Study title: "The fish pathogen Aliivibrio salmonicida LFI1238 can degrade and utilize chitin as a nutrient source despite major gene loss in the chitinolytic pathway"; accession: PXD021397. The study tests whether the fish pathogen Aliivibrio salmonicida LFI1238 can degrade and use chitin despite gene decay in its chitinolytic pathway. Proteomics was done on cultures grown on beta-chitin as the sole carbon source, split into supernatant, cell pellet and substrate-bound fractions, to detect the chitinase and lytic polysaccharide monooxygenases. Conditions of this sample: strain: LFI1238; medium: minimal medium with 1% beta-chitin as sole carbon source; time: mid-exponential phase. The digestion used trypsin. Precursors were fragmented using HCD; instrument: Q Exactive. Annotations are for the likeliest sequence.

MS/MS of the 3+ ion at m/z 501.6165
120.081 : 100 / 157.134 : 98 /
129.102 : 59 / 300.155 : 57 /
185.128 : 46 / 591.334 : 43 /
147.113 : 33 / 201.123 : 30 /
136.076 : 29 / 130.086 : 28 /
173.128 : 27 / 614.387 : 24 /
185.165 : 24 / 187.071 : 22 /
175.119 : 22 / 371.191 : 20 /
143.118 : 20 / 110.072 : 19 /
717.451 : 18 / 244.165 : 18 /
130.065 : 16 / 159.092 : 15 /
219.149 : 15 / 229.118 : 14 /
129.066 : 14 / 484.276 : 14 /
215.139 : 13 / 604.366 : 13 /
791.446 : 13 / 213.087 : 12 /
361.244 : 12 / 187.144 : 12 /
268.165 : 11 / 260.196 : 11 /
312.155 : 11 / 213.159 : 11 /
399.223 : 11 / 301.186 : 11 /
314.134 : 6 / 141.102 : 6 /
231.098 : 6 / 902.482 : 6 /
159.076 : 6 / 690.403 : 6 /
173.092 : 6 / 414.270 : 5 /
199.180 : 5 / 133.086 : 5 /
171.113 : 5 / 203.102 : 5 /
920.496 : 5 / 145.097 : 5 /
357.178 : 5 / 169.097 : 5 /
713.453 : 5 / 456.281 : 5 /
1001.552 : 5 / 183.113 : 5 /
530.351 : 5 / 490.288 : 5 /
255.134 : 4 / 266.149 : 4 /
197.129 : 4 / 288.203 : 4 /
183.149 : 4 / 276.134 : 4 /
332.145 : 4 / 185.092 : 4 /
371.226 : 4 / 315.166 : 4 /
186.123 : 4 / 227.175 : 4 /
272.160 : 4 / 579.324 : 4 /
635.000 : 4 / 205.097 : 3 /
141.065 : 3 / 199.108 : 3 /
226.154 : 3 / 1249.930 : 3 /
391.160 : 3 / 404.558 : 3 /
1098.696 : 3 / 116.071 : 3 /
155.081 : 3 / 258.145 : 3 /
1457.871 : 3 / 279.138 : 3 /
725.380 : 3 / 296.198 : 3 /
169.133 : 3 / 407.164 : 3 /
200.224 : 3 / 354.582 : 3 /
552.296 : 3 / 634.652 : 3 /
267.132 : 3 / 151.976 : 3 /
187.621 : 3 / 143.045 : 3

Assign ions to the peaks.
147.113 y1 +K | 260.196 y2 +L | 361.244 y3 +T | 490.288 y4 +E | 591.334 y5 +T | 690.403 y6 +V | 791.446 y7 +T | 920.496 y8 +E | 185.128 b2 +AL | 300.155 b3 +D | 371.191 b4 +A | 484.276 b5 +L | 129.102 y1-H2O | 130.086 y1-NH3 | 902.482 y8-H2O | 1001.552 y9-H2O | 157.134 a2 | 272.160 a3 | 456.281 a5 | 314.134 int. TET-H2O | 332.145 int. TET | 399.223 int. DALV

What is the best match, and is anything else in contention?
* ALDALVETVTETLK	very high, 99%

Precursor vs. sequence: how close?
The computed m/z is 501.6153; the error is therefore +2.5 ppm.

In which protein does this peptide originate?
DNA-binding protein HU-beta (hupB, B6EHK7), residues 32 to 45.

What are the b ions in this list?
b2, b3, b4 and b5.